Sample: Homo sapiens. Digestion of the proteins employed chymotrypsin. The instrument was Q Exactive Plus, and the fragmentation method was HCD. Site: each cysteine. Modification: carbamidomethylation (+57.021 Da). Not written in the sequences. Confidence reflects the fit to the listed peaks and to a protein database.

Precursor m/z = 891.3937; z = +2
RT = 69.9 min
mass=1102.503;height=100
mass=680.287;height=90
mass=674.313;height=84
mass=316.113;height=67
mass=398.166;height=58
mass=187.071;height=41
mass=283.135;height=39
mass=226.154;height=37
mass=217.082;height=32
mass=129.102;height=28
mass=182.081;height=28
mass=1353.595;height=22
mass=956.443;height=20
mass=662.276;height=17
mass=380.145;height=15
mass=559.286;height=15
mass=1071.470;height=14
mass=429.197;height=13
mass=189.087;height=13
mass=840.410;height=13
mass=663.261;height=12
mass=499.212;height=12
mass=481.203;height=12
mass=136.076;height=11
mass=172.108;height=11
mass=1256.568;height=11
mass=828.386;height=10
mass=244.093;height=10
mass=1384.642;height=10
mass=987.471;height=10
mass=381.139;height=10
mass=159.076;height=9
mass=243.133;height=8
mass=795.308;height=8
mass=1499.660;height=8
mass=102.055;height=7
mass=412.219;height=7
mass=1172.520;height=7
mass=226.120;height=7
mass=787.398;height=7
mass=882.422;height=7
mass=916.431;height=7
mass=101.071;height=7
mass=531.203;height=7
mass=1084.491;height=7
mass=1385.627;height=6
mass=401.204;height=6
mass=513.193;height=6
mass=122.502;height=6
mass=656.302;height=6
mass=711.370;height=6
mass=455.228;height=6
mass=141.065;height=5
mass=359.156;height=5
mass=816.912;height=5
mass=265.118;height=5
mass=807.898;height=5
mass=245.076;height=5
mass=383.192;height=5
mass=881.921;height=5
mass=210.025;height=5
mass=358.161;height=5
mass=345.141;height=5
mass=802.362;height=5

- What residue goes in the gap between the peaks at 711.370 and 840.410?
  The gap amounts to 129.040; the matching residue is glutamate (E) at residue mass 129.043.

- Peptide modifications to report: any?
  Modifications to report: none.

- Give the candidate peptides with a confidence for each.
    ADELPKGEFDPGQDTY (very strong, 99%)

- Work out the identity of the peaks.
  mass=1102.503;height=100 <b10>
mass=680.287;height=90 <y6>
mass=674.313;height=84 <PKGEFD internal>
mass=316.113;height=67 <b3>
mass=398.166;height=58 <DPGQ internal>
mass=187.071;height=41 <b2>
mass=283.135;height=39 <unassigned>
mass=226.154;height=37 <PK internal>
mass=217.082;height=32 <DT internal>
mass=129.102;height=28 <unassigned>
mass=182.081;height=28 <y1>
mass=1353.595;height=22 <y12>
mass=956.443;height=20 <unassigned>
mass=662.276;height=17 <y6-H2O>
mass=380.145;height=15 <y3-H2O>
mass=559.286;height=15 <PKGEF internal>
mass=1071.470;height=14 <unassigned>
mass=429.197;height=13 <b4>
mass=189.087;height=13 <DT-CO internal>
mass=840.410;height=13 <b8>
mass=663.261;height=12 <y6-NH3>
mass=499.212;height=12 <PGQDT internal>
mass=481.203;height=12 <unassigned>
mass=136.076;height=11 <imm. Y>
mass=172.108;height=11 <unassigned>
mass=1256.568;height=11 <b12>
mass=828.386;height=10 <unassigned>
mass=244.093;height=10 <QD internal>
mass=1384.642;height=10 <b13>
mass=987.471;height=10 <b9>
mass=381.139;height=10 <unassigned>
mass=159.076;height=9 <a2>
mass=243.133;height=8 <EL internal>
mass=795.308;height=8 <y7>
mass=1499.660;height=8 <b14>
mass=102.055;height=7 <imm. E>
mass=412.219;height=7 <PKGE internal>
mass=1172.520;height=7 <unassigned>
mass=226.120;height=7 <unassigned>
mass=787.398;height=7 <unassigned>
mass=882.422;height=7 <unassigned>
mass=916.431;height=7 <unassigned>
mass=101.071;height=7 <imm. Q>
mass=531.203;height=7 <unassigned>
mass=1084.491;height=7 <b10-H2O>
mass=1385.627;height=6 <unassigned>
mass=401.204;height=6 <a4>
mass=513.193;height=6 <unassigned>
mass=122.502;height=6 <unassigned>
mass=656.302;height=6 <unassigned>
mass=711.370;height=6 <b7>
mass=455.228;height=6 <unassigned>
mass=141.065;height=5 <unassigned>
mass=359.156;height=5 <unassigned>
mass=816.912;height=5 <unassigned>
mass=265.118;height=5 <y2-H2O>
mass=807.898;height=5 <unassigned>
mass=245.076;height=5 <DE internal>
mass=383.192;height=5 <unassigned>
mass=881.921;height=5 <unassigned>
mass=210.025;height=5 <unassigned>
mass=358.161;height=5 <DEL internal>
mass=345.141;height=5 <QDT internal>
mass=802.362;height=5 <unassigned>

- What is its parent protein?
  Aconitate hydratase, mitochondrial (ACO2, Q99798), residues 529 to 544.

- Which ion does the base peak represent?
  Ion b10 is the peak at m/z 1102.503: the first 10 residues (ADELPKGEFD), charge 1+.

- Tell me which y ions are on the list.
  y1, y6, y7 and y12.